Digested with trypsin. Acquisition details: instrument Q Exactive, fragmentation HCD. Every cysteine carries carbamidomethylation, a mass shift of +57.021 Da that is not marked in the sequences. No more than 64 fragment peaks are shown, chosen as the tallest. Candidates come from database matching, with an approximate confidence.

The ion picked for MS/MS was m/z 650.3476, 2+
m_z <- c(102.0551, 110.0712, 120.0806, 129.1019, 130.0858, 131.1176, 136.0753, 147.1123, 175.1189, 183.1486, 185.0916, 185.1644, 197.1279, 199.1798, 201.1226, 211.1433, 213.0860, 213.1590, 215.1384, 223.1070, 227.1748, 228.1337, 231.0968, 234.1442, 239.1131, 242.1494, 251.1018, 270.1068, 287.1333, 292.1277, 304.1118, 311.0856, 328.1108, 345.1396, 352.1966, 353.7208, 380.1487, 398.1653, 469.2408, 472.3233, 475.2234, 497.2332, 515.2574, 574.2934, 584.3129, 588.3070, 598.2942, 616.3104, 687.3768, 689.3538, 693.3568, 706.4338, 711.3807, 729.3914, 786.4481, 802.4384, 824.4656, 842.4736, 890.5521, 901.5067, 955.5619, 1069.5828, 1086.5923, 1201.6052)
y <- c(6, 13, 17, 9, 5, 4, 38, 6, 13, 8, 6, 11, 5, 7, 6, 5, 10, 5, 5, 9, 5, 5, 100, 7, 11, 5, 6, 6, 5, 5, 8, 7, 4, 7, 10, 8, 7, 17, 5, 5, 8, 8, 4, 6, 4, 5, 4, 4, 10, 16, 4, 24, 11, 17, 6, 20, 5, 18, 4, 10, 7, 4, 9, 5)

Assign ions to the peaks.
{"y2 +PD": 231.0968, "y3 +N": 345.1396, "b2 +TH": 239.1131, "b3 +L": 352.1966, "b4 +Y": 515.2574, "b5 +T": 616.3104, "b6 +L": 729.3914, "b7 +I": 842.4736, "b8 +L": 955.5619, "y2-H2O": 213.0860, "y3-NH3": 328.1108, "b5-H2O": 598.2942, "b6-H2O": 711.3807, "b7-H2O": 824.4656, "int. TL-H2O": 197.1279, "int. LI-CO": 199.1798, "int. TL": 215.1384, "int. LI": 227.1748, "int. LN": 228.1337, "H immonium": 110.0712, "Y immonium": 136.0753}

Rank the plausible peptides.
THLYTLILNPD
Assignment confidence: 0.99

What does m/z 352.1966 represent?
Peak at m/z 352.1966, assigned b3: the first 3 residues (THL), charge 1+.

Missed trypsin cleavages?
Zero missed sites.

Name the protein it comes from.
Calnexin (CANX, P27824), residues 235 to 245.

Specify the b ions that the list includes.
b2, b3, b4, b5, b6, b7 and b8.